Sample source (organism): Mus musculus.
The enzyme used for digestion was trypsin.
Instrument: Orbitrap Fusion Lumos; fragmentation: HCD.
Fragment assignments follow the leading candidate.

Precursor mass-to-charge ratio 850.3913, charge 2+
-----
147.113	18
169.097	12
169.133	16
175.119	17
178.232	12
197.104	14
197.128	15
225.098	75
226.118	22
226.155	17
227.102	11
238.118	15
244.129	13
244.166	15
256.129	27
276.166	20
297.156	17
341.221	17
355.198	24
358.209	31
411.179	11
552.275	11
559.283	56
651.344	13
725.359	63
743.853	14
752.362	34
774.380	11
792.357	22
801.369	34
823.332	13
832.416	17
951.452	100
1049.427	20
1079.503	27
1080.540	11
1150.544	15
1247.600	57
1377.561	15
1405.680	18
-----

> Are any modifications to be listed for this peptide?
Yes, as follows: phosphorylation on S12.

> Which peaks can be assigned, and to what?
951.452 (y_9-98) | 725.359 (y_7-98) | 1247.600 (y_13-98) | 559.283 (y_5) | 256.129 (int PAS) | 1079.503 (y_11-98) | 355.198 (b_4) | 226.118 (int PAG) | 276.166 (y_2) | 1049.427 (y_9) | 297.156 (int PAGA) | 175.119 (y_1) | 169.133 (a_2) | 1150.544 (y_12-98) | 238.118 (int PAS-18) | 197.128 (b_2) | 823.332 (y_7) | 651.344 (b_8) | 169.097 (int PA) | 227.102 (int PE)

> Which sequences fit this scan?
VPASPAGAPEPS[Phospho]PGETR
How sure: secure

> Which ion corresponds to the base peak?
Peak at m/z 951.452, assigned y_9-98: the last 9 residues (PEPSPGETR), charge 1+ after loss of phosphoric acid.